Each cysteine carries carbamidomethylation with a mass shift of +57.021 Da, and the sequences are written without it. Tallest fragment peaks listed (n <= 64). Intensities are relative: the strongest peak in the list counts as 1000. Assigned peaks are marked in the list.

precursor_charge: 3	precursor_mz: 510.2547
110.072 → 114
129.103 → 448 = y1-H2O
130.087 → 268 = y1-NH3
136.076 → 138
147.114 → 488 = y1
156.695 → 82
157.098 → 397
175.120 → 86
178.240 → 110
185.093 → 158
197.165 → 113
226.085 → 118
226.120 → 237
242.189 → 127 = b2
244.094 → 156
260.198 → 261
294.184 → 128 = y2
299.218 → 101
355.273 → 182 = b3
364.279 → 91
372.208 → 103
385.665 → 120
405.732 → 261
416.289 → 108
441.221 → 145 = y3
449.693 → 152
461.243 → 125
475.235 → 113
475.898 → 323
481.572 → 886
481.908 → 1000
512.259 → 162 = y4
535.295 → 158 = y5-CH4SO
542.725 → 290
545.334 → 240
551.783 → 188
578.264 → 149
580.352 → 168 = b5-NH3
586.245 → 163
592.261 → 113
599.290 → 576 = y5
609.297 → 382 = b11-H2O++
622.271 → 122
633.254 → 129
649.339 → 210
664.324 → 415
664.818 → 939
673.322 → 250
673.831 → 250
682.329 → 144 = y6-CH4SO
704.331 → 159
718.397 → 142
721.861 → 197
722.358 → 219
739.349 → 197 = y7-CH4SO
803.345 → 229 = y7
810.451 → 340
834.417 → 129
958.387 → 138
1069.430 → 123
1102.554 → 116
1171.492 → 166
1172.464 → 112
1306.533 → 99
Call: KIIQNEGM(ox)SAM(ox)FK (prob. 99%)
Mods: oxidation on M8 and oxidation on M11
Matched intensity: 26%
Observed mass: 1527.742 Da

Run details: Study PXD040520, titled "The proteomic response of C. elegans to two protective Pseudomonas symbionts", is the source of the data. The sample is from Caenorhabditis elegans. Conditions of this sample: material: whole body; genotype: wild type; treatment: Pseudomonas lurida MYb11; time: 12 h post L4 (young adult); medium: peptone-free medium plates. The protein sample was treated with trypsin for digestion. Spectra were recorded on Orbitrap Fusion Lumos using HCD fragmentation.